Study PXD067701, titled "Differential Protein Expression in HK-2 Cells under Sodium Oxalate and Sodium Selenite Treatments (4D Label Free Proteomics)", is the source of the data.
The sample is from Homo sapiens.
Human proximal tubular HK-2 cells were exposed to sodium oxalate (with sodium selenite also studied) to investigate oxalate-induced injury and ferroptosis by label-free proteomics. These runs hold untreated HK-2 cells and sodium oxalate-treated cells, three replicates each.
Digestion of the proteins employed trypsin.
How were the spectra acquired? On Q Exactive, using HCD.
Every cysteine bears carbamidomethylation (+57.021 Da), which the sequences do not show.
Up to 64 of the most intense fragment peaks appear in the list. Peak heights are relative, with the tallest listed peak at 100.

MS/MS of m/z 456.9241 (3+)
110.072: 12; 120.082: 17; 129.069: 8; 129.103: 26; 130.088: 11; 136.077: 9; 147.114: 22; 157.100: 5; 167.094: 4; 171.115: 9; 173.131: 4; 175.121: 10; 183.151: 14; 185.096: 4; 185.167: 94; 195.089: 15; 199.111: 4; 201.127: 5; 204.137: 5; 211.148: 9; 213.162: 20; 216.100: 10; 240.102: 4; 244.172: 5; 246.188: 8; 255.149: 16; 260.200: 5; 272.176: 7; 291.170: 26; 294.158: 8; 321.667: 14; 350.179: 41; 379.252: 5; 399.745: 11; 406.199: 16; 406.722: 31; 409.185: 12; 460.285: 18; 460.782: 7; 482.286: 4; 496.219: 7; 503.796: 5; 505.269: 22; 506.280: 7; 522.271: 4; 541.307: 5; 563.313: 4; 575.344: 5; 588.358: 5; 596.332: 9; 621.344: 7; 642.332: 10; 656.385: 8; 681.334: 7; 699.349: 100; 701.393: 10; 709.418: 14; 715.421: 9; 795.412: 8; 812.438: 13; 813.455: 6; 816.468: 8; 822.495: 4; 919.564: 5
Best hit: TNFSPIINHVAR (strong)
Error: +14.2 ppm; Share of listed intensity explained: 14%; Source protein: Copine-3 (CPNE3, O75131); Position in protein: 395-406; Order not fixed by the main ion series: T1-N2, H9-A11
Peak assignments:
175.121	y1
482.286	y4
596.332	y5
709.418	y6
822.495	y7
919.564	y8
460.285	y8 2+
503.796	y9 2+
216.100	b2
642.332	b6-H2O
110.072	immonium H
120.082	immonium F